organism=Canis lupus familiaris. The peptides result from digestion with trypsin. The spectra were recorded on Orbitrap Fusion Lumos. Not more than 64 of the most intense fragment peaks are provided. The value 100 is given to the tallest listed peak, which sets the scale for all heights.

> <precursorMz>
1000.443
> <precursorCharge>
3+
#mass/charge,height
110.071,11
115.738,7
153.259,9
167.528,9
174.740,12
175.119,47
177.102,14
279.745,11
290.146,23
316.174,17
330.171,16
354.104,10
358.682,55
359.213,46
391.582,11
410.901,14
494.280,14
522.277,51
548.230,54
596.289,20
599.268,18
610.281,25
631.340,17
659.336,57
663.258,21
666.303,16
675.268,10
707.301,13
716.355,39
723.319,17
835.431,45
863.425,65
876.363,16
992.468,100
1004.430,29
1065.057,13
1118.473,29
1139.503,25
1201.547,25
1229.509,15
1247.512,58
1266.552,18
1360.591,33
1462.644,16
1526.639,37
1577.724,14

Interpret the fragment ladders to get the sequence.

Precursor m/z 1000.443, charge 3+, neutral mass 2998.307 Da.

From a start of water plus a proton (19.018), the y ions read from the C-terminal end:
y1 175.119: +156.101 = R
y2 290.146: +115.027 = D
y4 548.230: +258.084 = tentatively E + E
y5 663.258: +115.028 = D
y7 876.363: +213.105 = a gap consistent with G + R, or N + V
y? 1004.430: +128.067 = a gap consistent with Q, or A + G
y? 1118.473: +114.043 = N
y? 1247.512: +129.039 = E
y? 1360.591: +113.079 = L/I
What is left from the last y ion to MH+: 1638.72 = a gap, left open

Reading the b ions from the N-terminus, with a proton (1.007) as the start:
b1 359.213: +358.206 = E with the terminal +229.16
b2 522.277: +163.064 = Y
b3 659.336: +137.059 = H
b4 716.355: +57.019 = G
b5 863.425: +147.070 = F
b6 992.468: +129.043 = E
b7 1139.503: +147.035 = M(+15.99)
b? 1526.639: +387.136 = a gap, left open

The complement of y 1360.591 lies 113.09 from b 1526.639: L/I

Together the steps give (+229.16)-EYHGFEM(+15.99)[gap 387.136]LLEN[gap 128.067][gap 213.105]D[gap 258.084]DR, with each open stretch written as its mass. L = Leu or Ile.

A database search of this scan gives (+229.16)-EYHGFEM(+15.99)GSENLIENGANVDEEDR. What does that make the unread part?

GSEN weighs 387.139, for the gap of 387.136.
GA weighs 128.059, for the gap of 128.067.
NV weighs 213.111, for the gap of 213.105.
EE weighs 258.085, for the gap of 258.084.
Whole peptide: calculated 2998.309 Da, measured 2998.307.

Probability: 99%
Peaks accounted for:
y1: 175.119
y2: 290.146
y4: 548.230
y5: 663.258
y7: 876.363
y9: 1004.430
y10: 1118.473
y11: 1247.512
y12: 1360.591
b1: 359.213
b2: 522.277
b3: 659.336
b3(2+): 330.171
b4: 716.355
b4(2+): 358.682
b5: 863.425
b6: 992.468
b7: 1139.503
b11: 1526.639
y11-H2O: 1229.509
b11-CH4SO: 1462.644
a2: 494.280
a3: 631.340
a5: 835.431
H immonium: 110.071